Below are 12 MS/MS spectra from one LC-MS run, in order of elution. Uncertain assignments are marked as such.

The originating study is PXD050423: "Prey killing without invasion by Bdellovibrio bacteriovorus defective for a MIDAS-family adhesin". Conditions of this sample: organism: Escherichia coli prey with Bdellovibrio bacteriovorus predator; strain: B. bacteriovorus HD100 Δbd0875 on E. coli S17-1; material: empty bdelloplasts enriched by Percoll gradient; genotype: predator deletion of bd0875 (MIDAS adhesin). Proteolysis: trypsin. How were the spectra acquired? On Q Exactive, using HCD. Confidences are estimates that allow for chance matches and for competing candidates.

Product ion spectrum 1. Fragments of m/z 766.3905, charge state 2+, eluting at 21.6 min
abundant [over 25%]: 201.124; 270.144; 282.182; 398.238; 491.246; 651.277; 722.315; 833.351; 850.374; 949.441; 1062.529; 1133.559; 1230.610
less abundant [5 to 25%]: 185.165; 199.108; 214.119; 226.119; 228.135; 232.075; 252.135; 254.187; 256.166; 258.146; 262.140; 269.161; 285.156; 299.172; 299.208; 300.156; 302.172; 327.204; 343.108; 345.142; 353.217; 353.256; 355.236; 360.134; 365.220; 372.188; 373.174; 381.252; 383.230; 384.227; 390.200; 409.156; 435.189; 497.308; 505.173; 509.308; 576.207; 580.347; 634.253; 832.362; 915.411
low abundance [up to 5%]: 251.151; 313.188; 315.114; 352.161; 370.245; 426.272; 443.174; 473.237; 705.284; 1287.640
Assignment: TVTPAIVQAC(cam)TQDK (confidence 0.99)
Calculated mass: 1530.7712 Da; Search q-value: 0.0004; Termini: one end was not made by the enzyme
What each peak is: 262.140 = y2; 390.200 = y3; 491.246 = y4; 651.277 = y5; 722.315 = y6; 850.374 = y7; 949.441 = y8; 1062.529 = y9; 1133.559 = y10; 1230.610 = y11; 201.124 = b2; 302.172 = b3; 372.188 = y3-H2O; 373.174 = y3-NH3; 473.237 = y4-H2O; 634.253 = y5-NH3; 705.284 = y6-NH3; 832.362 = y7-H2O; 833.351 = y7-NH3; 199.108 = internal-TP; 228.135 = internal-VQ; 232.075 = internal-AC(cam); 252.135 = internal-TPA-H2O; 270.144 = internal-TPA; 282.182 = internal-PAI; 299.172 = internal-VQA; 345.142 = internal-TQD; 360.134 = internal-QAC(cam); 381.252 = internal-PAIV; 383.230 = internal-TPAI; 505.173 = internal-C(cam)TQD; 509.308 = internal-PAIVQ; 580.347 = internal-PAIVQA

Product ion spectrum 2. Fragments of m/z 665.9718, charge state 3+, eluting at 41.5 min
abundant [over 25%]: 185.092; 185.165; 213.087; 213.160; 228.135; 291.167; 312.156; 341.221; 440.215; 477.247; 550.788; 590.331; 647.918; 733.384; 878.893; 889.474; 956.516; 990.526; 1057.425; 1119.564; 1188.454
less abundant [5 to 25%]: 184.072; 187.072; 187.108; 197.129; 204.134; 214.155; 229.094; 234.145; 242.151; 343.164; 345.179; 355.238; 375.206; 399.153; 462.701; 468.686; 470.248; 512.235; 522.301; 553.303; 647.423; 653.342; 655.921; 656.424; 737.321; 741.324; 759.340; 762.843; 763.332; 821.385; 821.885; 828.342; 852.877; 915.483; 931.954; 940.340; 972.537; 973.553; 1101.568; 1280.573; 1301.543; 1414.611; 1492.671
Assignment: AAPDVQLLMNDSQNDQSK + a sodium ion in place of a proton (+21.982 Da) (site open) (confidence 0.40)
What each peak is: 234.145 = y2; 741.324 = y6; 828.342 = y7; 1057.425 = y9; 1188.454 = y10; 1301.543 = y11; 1414.611 = y12; 821.385 = y14++; 878.893 = y15++; 345.179 = y3-NH3; 762.843 = y13-H2O++; 763.332 = y13-NH3++; 821.885 = y14++ 13C

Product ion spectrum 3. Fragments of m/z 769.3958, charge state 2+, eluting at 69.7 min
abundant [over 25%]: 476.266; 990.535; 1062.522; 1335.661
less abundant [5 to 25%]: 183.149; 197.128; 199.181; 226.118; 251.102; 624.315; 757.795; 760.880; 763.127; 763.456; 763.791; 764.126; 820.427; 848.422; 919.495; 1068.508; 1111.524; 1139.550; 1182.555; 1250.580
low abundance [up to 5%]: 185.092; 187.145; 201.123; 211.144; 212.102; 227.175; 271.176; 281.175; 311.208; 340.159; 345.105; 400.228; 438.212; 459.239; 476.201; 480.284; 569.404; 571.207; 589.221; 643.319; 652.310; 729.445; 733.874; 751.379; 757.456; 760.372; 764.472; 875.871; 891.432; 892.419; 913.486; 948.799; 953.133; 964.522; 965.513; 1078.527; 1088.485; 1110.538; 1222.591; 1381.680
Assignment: unknown

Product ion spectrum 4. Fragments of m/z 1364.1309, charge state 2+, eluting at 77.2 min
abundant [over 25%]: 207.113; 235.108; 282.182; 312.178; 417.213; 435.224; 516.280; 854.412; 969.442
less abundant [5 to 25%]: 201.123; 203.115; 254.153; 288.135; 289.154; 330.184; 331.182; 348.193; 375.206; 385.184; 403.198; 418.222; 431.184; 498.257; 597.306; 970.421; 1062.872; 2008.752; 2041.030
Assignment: SFISVIAGGFGTDGSSTGDDQEVGEHR picked at isotope +2 (confidence 0.90)
Calculated mass: 2724.2263 Da; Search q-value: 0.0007
What each peak is: 312.178 = y2; 597.306 = y5; 854.412 = y7; 969.442 = y8; 235.108 = b2; 348.193 = b3; 435.224 = b4; 330.184 = b3-H2O; 417.213 = b4-H2O; 516.280 = b5-H2O; 207.113 = a2; 201.123 = internal-IS

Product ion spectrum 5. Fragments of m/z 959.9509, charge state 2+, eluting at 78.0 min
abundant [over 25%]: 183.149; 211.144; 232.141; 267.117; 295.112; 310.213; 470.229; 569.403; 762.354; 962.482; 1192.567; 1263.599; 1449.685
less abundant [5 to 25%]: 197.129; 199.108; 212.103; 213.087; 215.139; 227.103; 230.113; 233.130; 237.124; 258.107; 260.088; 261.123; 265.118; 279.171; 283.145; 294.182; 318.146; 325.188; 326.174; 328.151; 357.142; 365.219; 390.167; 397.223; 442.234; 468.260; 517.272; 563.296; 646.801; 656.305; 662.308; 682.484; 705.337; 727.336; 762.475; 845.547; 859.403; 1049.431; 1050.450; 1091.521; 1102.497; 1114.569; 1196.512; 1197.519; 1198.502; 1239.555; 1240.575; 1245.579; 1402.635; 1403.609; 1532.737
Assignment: SGDPIWATESIGGMGLDGR (confidence 0.99)
Calculated mass: 1917.8891 Da; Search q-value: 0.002; Termini: one end was not made by the enzyme
What each peak is: 232.141 = y2; 517.272 = y5; 705.337 = y7; 762.354 = y8; 962.482 = y10; 1091.521 = y11; 1192.567 = y12; 1263.599 = y13; 1449.685 = y14; 260.088 = b3; 357.142 = b4; 470.229 = b5; 656.305 = b6; 727.336 = b7; 1402.635 = b14; 442.234 = a5; 183.149 = internal-PI-CO; 211.144 = internal-PI; 213.087 = internal-DP; 326.174 = internal-DPI; 397.223 = internal-PIW; 468.260 = internal-PIWA

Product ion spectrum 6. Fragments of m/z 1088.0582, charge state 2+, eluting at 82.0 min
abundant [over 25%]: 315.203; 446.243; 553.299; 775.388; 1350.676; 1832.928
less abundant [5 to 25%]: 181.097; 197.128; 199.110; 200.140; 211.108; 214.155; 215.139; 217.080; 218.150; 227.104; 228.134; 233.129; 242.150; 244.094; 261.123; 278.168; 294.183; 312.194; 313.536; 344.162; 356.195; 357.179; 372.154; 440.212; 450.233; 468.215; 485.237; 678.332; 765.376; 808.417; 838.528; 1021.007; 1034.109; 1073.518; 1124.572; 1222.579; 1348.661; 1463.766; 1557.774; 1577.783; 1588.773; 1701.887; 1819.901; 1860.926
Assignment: AGLNEINLPELQAGSSIMPAK + a sodium ion in place of a proton (+21.982 Da) (site open) (confidence 0.90)
What each peak is: 218.150 = y2; 315.203 = y3; 446.243 = y4; 1350.676 = y13; 1463.766 = y14; 1577.783 = y15; 1819.901 = y17; 242.150 = b3; 356.195 = b4; 485.237 = b5; 1073.518 = b10; 1860.926 = b18; 200.140 = y2-H2O; 468.215 = b5-NH3; 808.417 = b8-NH3; 214.155 = a3; 1832.928 = a18; 228.134 = internal-LN; 244.094 = internal-NE; 357.179 = internal-LNE

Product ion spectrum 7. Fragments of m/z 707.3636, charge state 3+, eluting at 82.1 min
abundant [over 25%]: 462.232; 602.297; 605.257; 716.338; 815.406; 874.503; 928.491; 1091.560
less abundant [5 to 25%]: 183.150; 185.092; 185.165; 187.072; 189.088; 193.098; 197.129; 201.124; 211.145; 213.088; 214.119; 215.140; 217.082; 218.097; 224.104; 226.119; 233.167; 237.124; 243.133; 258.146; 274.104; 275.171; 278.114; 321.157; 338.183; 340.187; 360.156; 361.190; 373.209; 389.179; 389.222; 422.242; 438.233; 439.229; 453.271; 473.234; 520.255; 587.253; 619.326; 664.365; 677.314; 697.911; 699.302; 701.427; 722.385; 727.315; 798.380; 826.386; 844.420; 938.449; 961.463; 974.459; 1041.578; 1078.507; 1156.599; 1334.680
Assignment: LGTTTPAGYTDLLVNYTYR picked at isotope +1 (confidence 0.98)
Calculated mass: 2118.0633 Da; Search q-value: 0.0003
What each peak is: 338.183 = y2; 439.229 = y3; 602.297 = y4; 716.338 = y5; 815.406 = y6; 928.491 = y7; 1041.578 = y8; 1156.599 = y9; 373.209 = b4; 1078.507 = b11; 321.157 = y2-NH3; 798.380 = y6-NH3; 844.420 = b9-H2O; 226.119 = internal-PAG; 605.257 = internal-PAGYTD

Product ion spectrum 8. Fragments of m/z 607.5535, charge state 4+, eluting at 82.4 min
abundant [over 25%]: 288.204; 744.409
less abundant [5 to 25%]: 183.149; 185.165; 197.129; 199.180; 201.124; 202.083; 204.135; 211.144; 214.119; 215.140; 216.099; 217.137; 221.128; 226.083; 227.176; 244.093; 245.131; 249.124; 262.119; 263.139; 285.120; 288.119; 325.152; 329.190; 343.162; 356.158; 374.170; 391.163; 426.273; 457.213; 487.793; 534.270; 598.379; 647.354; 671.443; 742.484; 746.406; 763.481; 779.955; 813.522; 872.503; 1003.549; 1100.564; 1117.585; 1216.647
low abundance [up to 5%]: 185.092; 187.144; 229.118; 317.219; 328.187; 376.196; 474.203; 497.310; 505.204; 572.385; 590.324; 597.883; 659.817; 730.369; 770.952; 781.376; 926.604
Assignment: NSTAMLTTFNEVNMKPIMDLR picked at isotope +1 (confidence 0.99)
Calculated mass: 2425.1804 Da; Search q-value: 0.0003
What each peak is: 288.204 = y2; 534.270 = y4; 647.354 = y5; 744.409 = y6; 872.503 = y7; 1003.549 = y8; 1117.585 = y9; 1216.647 = y10; 730.369 = y12++; 202.083 = b2; 374.170 = b4; 505.204 = b5; 1100.564 = y9-NH3; 285.120 = b3-H2O; 356.158 = b4-H2O; 183.149 = internal-PI-CO; 187.144 = internal-LT-CO; 197.129 = internal-LT-H2O; 201.124 = internal-EV-CO; 211.144 = internal-PI; 214.119 = internal-VN; 215.140 = internal-LT; 216.099 = internal-NE-CO; 217.137 = internal-ML-CO; 221.128 = internal-TF-CO; 226.083 = internal-NE-H2O; 229.118 = internal-EV; 244.093 = internal-NE; 245.131 = internal-ML; 249.124 = internal-TF; 262.119 = internal-FN; 325.152 = internal-NEV-H2O; 343.162 = internal-NEV; 391.163 = internal-FNE; 457.213 = internal-PIMD; 474.203 = internal-EVNM

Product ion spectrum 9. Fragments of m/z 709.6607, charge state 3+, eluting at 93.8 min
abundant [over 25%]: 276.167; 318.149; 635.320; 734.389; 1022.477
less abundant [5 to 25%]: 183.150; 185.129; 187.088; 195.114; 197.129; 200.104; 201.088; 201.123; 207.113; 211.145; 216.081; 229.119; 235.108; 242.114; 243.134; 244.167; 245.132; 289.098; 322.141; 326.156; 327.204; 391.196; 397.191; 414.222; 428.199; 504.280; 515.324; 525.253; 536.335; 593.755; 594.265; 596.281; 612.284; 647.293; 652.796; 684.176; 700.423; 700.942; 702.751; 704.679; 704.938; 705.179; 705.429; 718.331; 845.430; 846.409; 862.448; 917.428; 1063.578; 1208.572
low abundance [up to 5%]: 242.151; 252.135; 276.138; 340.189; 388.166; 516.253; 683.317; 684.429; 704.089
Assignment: YASPPMAQAWC(cam)QVMLDTR picked at isotope +2 (confidence 0.98)
Calculated mass: 2123.9591 Da; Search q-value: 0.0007
What each peak is: 276.167 = y2; 391.196 = y3; 504.280 = y4; 635.320 = y5; 734.389 = y6; 862.448 = y7; 1022.477 = y8; 1208.572 = y9; 235.108 = b2; 322.141 = b3; 516.253 = b5; 647.293 = b6; 718.331 = b7; 917.428 = b9; 845.430 = y7-NH3; 207.113 = a2; 195.114 = internal-PP; 200.104 = internal-AQ; 201.123 = internal-LD-CO; 229.119 = internal-LD; 245.132 = internal-ML; 289.098 = internal-C(cam)Q; 326.156 = internal-PPM; 388.166 = internal-C(cam)QV; 397.191 = internal-PPMA; 428.199 = internal-PMAQ; 525.253 = internal-PPMAQ

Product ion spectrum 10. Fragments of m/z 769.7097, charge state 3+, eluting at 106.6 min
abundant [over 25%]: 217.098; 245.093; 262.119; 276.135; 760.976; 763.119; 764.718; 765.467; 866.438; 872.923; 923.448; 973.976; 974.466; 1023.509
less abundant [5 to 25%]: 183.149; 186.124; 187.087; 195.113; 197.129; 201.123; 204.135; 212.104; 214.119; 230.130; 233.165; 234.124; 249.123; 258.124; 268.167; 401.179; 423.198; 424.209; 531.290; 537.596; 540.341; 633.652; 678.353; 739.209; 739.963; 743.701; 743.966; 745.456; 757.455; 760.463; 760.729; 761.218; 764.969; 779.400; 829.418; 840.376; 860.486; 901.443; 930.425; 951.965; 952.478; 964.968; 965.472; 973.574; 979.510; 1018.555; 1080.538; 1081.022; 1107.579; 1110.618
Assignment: FNVTTSAQSIEQLSTFLNER, carrying a sodium ion in place of a proton (+21.982 Da) at an undetermined site (confidence 0.90)
What each peak is: 531.290 = y4; 678.353 = y5; 779.400 = y6; 866.438 = y7; 979.510 = y8; 1107.579 = y9; 829.418 = y14++; 872.923 = y15++; 923.448 = y16++; 973.976 = y17++; 1023.509 = y18++; 1080.538 = y19++; 262.119 = b2; 401.179 = y3-NH3; 964.968 = y17-H2O++; 965.472 = y17-NH3++; 245.093 = b2-NH3; 234.124 = a2; 186.124 = internal-NV-CO; 201.123 = internal-VT; 214.119 = internal-NV; 249.123 = internal-TF

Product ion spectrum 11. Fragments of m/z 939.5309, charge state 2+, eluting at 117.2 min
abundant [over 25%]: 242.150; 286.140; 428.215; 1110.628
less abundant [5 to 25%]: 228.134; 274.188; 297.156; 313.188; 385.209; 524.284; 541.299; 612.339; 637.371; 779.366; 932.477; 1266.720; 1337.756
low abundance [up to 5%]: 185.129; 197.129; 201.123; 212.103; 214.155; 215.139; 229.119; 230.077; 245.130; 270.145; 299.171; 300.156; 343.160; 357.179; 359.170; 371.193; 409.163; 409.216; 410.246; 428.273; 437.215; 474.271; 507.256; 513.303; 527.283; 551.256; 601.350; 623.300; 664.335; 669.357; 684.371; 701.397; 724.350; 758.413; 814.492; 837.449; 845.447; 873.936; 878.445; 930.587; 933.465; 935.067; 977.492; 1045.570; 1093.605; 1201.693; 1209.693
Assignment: (carb)-VVADIAGVPAQINIAEVR (confidence 0.90)
Calculated mass: 1877.0371 Da; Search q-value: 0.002
What each peak is: 274.188 = y2; 474.271 = y4; 701.397 = y6; 1110.628 = y10; 1209.693 = y11; 1266.720 = y12; 1337.756 = y13; 242.150 = b2; 313.188 = b3; 428.215 = b4; 541.299 = b5; 612.339 = b6; 669.357 = b7; 684.371 = y6-NH3; 1093.605 = y10-NH3; 214.155 = a2; 513.303 = a5; 185.129 = internal-IA; 197.129 = internal-VP; 201.123 = internal-DI-CO; 228.134 = internal-IN; 229.119 = internal-DI; 286.140 = internal-VAD; 297.156 = internal-PAQ; 299.171 = internal-NIA; 300.156 = internal-ADI; 357.179 = internal-DIAG; 371.193 = internal-ADIA; 524.284 = internal-PAQIN; 637.371 = internal-PAQINI

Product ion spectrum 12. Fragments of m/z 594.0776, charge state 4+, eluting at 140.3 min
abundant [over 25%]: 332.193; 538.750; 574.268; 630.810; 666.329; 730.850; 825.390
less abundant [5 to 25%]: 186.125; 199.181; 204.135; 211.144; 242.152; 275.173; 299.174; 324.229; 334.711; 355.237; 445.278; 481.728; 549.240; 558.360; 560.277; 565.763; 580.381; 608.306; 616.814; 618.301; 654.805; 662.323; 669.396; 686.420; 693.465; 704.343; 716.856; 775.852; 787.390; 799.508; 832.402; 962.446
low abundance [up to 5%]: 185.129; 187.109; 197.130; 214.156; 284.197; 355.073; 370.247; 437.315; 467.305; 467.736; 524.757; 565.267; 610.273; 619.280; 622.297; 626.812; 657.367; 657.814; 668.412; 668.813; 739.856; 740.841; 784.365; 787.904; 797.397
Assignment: RNYDIYHNALAELIQLLGAGK picked at isotope +1 (confidence 0.99)
Calculated mass: 2371.2648 Da; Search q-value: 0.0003
What each peak is: 204.135 = y2; 275.173 = y3; 332.193 = y4; 445.278 = y5; 558.360 = y6; 686.420 = y7; 799.508 = y8; 549.240 = b4; 662.323 = b5; 825.390 = b6; 962.446 = b7; 481.728 = b7++; 538.750 = b8++; 574.268 = b9++; 630.810 = b10++; 666.329 = b11++; 730.850 = b12++; 787.390 = b13++; 186.125 = y2-H2O; 187.109 = y2-NH3; 669.396 = y7-NH3; 565.267 = b9-H2O++; 622.297 = b10-NH3++; 657.814 = b11-NH3++; 797.397 = a6; 185.129 = internal-AL; 214.156 = internal-IQ-CO; 242.152 = internal-IQ; 284.197 = internal-LLG; 299.174 = internal-NAL; 355.237 = internal-LIQ